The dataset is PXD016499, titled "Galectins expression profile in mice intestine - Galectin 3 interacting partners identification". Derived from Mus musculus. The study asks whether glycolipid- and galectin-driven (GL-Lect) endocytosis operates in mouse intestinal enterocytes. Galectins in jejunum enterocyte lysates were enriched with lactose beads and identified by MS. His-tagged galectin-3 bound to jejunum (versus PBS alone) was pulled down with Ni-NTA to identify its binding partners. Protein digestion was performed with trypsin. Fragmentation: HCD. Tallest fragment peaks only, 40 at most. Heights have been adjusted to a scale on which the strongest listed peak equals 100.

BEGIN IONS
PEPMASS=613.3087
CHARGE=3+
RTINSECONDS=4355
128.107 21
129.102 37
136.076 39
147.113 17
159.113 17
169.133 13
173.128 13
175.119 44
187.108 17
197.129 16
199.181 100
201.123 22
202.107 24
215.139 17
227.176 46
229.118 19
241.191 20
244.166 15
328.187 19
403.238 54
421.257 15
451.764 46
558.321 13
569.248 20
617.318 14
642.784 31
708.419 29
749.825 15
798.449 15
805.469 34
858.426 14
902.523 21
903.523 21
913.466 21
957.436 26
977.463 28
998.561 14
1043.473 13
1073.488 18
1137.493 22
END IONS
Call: LILDVFC(cam)GSQM(ox)HFVR, probability 0.99
Modifications: carbamidomethylation on C7 and oxidation on M11
Theoretical neutral mass: 1836.9015 Da
Matched intensity: 39%
Bonds covered: 8 of 14
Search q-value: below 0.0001
Observed mass: 1836.904 Da
Assigned peaks:
y1 +R 175.119
y3 +FV 421.257
y4 +H 558.321
y8 977.463
y9 +C(cam) 1137.493
y9^2 569.248
y10^2 +F 642.784
y12^2 +DV 749.825
b2 +LI 227.176
y8-64 913.466
y9-64 1073.488
a2 199.181
int(LDV) 328.187